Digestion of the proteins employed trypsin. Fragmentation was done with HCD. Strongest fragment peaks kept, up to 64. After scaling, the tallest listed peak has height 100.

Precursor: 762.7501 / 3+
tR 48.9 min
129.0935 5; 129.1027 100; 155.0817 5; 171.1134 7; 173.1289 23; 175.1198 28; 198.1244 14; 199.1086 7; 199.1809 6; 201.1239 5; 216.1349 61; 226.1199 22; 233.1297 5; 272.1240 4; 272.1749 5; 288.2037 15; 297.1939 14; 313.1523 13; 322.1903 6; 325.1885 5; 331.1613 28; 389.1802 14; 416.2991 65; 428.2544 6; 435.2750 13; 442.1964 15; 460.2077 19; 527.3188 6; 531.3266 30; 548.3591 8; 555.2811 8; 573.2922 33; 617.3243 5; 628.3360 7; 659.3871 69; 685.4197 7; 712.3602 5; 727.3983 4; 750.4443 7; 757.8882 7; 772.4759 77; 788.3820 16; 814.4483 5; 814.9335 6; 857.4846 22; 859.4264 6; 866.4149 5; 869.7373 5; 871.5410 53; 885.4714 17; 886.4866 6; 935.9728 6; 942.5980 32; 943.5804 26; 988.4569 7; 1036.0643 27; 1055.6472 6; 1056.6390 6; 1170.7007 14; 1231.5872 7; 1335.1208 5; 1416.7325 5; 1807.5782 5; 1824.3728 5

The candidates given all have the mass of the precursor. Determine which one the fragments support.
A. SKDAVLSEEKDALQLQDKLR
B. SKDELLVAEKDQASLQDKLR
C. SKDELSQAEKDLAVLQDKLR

C, which is SKDELSQAEKDLAVLQDKLR. Compare the matched b and y ions: 11 for A, 14 for B and 21 for C.

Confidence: 99%
Ions assigned: y(6) at 772.4759, y(5) at 659.3871, y(3) at 416.2991, b(2) at 216.1349, y(7) at 871.5410, b(5) at 573.2922, y(4) at 531.3266, y(1) at 175.1198, b(3) at 331.1613, y(18) 2+ at 1036.0643, LS-CO internal at 173.1289, y(15) 2+ at 857.4846, b(4) at 460.2077, b(7) at 788.3820, b(4)-H2O at 442.1964, y(2) at 288.2037, y(10) at 1170.7007, b(2)-H2O at 198.1244, b(3)-H2O at 313.1523, b(5)-H2O at 555.2811, b(14) 2+ at 757.8882, b(11) at 1231.5872, AV internal at 171.1134, b(9) at 988.4569, b(2)-NH3 at 199.1086, KDLA internal at 428.2544, b(8) at 859.4264, y(9) at 1055.6472, b(17) 2+ at 935.9728, LS internal at 201.1239